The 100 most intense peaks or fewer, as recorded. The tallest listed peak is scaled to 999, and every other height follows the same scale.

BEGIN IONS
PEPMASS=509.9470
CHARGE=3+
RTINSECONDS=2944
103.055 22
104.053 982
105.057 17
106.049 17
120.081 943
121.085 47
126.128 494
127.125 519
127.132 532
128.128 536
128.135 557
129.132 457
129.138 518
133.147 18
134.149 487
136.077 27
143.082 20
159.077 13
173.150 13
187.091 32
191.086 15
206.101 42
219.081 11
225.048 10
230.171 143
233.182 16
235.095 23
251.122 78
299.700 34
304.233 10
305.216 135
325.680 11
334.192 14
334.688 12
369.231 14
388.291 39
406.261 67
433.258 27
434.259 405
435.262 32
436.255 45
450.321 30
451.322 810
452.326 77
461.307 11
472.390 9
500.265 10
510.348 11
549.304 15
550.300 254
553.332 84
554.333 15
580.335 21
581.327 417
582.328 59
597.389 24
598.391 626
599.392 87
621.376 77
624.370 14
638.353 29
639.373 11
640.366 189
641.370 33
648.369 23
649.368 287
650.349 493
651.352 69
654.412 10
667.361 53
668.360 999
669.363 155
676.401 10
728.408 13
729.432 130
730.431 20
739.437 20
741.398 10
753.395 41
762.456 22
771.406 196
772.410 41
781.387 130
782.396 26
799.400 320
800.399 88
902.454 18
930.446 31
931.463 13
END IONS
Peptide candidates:
* (+304.21)-EFSMMFK(+304.21) | 99%
PTMs: a TMTpro tag on the N-terminus and a TMTpro tag on K7
Formula: C58[13C]14H112N10[15N]4O17S2
Calculated mass: 1526.8122 Da
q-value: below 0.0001
Protein's organism: Mus musculus
Residues the ladder does not order: none
Peaks accounted for:
Imm-M	104.053
Imm-M M+1	105.057
Imm-F	120.081
Imm-F M+1	121.085
tag reporter	126.128
tag reporter	127.125
tag reporter	127.132
tag reporter	128.128
tag reporter	128.135
tag reporter	129.132
tag reporter	129.138
tag reporter	133.147
tag reporter	134.149
int. SM-28	191.086
int. SM	219.081
y2^2	299.700
intact tag	305.216
a1	406.261
b1	434.259
b1 M+1	435.262
y1	451.322
y1 M+1	452.326
a2	553.332
a2 M+1	554.333
b2	581.327
b2 M+1	582.328
y2	598.391
y2 M+1	599.392
a3	640.366
a3 M+1	641.370
b3-18	650.349
b3-18 M+1	651.352
b3	668.360
b3 M+1	669.363
y3	729.432
y3 M+1	730.431
a4	771.406
a4 M+1	772.410
b4-18	781.387
b4-18 M+1	782.396
b4	799.400
b4 M+1	800.399
b5	930.446

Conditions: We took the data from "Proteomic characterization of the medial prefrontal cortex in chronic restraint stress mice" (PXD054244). Taxonomy: Mus musculus. The sample: material: medial prefrontal cortex. Peptides were produced with trypsin as the protease. Measured on Orbitrap Fusion Lumos.